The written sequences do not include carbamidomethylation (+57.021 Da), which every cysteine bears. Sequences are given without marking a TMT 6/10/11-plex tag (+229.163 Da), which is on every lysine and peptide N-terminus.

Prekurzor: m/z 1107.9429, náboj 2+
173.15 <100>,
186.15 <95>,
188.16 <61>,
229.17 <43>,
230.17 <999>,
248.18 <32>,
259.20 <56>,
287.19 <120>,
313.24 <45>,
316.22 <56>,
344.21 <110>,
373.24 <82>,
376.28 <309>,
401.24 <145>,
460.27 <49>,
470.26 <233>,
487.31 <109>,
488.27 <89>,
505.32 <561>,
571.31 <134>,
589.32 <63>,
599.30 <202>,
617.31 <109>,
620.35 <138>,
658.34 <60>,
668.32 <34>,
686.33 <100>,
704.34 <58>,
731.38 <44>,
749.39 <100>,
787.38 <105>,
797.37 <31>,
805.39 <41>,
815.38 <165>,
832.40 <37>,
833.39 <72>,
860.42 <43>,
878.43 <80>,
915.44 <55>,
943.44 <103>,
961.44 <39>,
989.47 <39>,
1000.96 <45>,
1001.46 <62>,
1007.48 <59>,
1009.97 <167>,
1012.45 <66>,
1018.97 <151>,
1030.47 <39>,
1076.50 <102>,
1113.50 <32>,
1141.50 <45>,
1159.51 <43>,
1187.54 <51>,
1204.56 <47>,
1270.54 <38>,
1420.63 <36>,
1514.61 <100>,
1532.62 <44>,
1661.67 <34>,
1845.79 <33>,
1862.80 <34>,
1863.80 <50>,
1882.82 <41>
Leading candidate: GGGSES(+79.97)EQS(+79.97)EEEDEK, probability 95%; else GGGS(+79.97)ESEQS(+79.97)EEEDEK, probability 5%
Modified residues: phosphorylation on S6 and phosphorylation on S9
Elemental formula: C76[13C]8H135N19[15N]2O44P2
Share of listed intensity explained: 67%
Species: Mus musculus
Order not fixed by the main ion series: S6-S9
Matched peaks for the first candidate: y1 376.28, y2 505.32, y3 620.35, y4 749.39, y5 878.43, y6 1007.48, b1 287.19, b2 344.21, b3 401.24, b4 488.27, b5 617.31, y2-H2O 487.31, y4-H2O 731.38, y5-H2O 860.42, y6-H2O 989.47, y7-H3PO4 1076.50, y8-H3PO4 1204.56, b4-H2O 470.26, b5-H2O 599.30, b6-H3PO4 686.33, b7-H3PO4 815.38, b8-H3PO4 943.44, a1 259.20, a2 316.22, a3 373.24, a4 460.27, a5 589.32, intact tag 230.17

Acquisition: This one is from Mus musculus. The sample: strain: C57BL/6J; material: pancreatic islets.